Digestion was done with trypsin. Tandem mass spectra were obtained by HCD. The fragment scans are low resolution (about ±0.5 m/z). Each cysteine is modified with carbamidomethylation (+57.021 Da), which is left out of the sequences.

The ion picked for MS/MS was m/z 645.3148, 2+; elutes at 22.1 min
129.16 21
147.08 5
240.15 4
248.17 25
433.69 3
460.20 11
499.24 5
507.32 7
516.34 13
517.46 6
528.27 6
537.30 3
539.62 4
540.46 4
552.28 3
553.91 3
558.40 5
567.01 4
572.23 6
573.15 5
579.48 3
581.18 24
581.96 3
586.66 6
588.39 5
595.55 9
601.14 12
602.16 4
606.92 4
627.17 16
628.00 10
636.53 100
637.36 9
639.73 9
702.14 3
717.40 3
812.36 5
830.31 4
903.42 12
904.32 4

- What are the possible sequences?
  #1 EEKGEEKPDTK	almost certain, 99%

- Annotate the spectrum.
  y1-H2O 129.16, y1 147.08, y2 248.17, y4 460.20, y9++ 516.34, y10++ 581.18, y5 588.39, prec-H2O++ 636.53, b6 702.14, y6 717.40, b7-H2O 812.36, b7 830.31, y8 903.42, y8 M+1 904.32